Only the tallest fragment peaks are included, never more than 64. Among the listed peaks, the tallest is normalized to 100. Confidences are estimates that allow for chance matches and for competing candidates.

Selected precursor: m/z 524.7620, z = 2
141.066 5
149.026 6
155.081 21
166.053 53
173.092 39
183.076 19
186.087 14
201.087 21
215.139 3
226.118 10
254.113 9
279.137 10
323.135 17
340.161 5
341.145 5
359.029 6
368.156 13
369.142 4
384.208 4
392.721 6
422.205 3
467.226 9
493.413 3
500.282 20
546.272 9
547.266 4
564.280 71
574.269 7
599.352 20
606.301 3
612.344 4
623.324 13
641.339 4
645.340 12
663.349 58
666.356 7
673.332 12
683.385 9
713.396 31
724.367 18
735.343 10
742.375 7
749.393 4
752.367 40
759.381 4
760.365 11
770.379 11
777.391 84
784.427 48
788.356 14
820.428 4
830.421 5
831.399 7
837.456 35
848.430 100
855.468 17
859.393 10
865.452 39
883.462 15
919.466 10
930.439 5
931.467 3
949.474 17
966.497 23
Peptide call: EAANVRELM(+15.99), 0.99
Mass error: +7.2 ppm; Matched intensity: 74%; Cleavages seen: 8 of 8; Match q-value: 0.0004; Taxon: Homo sapiens; Order taken from the database: none
Ion assignments:
141.066 5 ?
149.026 6 ?
155.081 21 ?
166.053 53 y1
173.092 39 a2
183.076 19 b2-H2O
186.087 14 internal AN
201.087 21 b2
215.139 3 y2-CH4SO
226.118 10 ?
254.113 9 b3-H2O
279.137 10 y2
323.135 17 ?
340.161 5 ?
341.145 5 ?
359.029 6 ?
368.156 13 b4-H2O
369.142 4 b4-NH3
384.208 4 ?
392.721 6 ?
422.205 3 ?
467.226 9 b5-H2O
493.413 3 ?
500.282 20 y4-CH4SO
546.272 9 y4-H2O
547.266 4 ?
564.280 71 y4
574.269 7 ?
599.352 20 y5-CH4SO
606.301 3 ?
612.344 4 ?
623.324 13 b6-H2O
641.339 4 b6
645.340 12 y5-H2O
663.349 58 y5
666.356 7 ?
673.332 12 ?
683.385 9 ?
713.396 31 y6-CH4SO
724.367 18 ?
735.343 10 ?
742.375 7 ?
749.393 4 ?
752.367 40 b7-H2O
759.381 4 y6-H2O
760.365 11 y6-NH3
770.379 11 b7
777.391 84 y6
784.427 48 y7-CH4SO
788.356 14 ?
820.428 4 ?
830.421 5 y7-H2O
831.399 7 y7-NH3
837.456 35 ?
848.430 100 y7
855.468 17 a8
859.393 10 ?
865.452 39 b8-H2O
883.462 15 b8
919.466 10 y8
930.439 5 ?
931.467 3 ?
949.474 17 ?
966.497 23 ?

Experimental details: The sample originates from Homo sapiens. The sample: strain: C1R.B*35:01; material: B-lymphoblastoid cells; genotype: transfected with HLA-B*35:01; treatment: uninfected; extract: HLA class I peptides immunopurified with W6/32 antibody; fraction: pool 6. Keep in mind that nobody digested this sample with a protease before measuring it. Data were collected on Q Exactive.